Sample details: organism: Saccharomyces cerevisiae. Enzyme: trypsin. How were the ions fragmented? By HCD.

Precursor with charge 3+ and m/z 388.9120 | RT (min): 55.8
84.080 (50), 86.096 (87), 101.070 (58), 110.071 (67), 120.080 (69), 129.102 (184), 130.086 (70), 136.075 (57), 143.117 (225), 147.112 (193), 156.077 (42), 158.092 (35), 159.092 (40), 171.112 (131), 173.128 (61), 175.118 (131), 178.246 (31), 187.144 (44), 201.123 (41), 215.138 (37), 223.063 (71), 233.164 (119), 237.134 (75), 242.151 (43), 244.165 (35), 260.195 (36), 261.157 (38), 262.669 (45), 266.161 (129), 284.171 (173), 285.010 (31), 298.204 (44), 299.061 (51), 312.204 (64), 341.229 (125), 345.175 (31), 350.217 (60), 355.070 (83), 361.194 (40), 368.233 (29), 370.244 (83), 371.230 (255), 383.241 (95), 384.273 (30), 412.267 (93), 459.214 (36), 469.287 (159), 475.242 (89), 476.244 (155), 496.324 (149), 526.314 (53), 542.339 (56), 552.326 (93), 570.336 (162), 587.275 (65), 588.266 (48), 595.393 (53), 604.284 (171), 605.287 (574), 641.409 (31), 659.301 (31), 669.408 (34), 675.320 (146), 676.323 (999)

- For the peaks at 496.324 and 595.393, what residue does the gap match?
  The gap is 99.069, which matches valine (V), residue mass 99.068.

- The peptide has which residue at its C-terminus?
  That is lysine (K).

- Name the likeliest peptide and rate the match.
  - RALAGTVLVHK [0.99]

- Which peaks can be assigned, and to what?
  - 84.080: immonium K-NH3
- 86.096: immonium L/I
- 110.071: immonium H
- 129.102: y1-H2O
- 130.086: y1-NH3
- 147.112: y1
- 242.151: int. LAG
- 266.161: y2-H2O
- 284.171: y2
- 341.229: b3
- 350.217: int. LVH
- 368.233: y7-H2O²⁺
- 371.230: int. GTVL
- 383.241: y3
- 384.273: a4
- 412.267: b4
- 469.287: b5
- 496.324: y4
- 542.339: a6
- 552.326: b6-H2O
- 570.336: b6
- 595.393: y5
- 641.409: a7
- 669.408: b7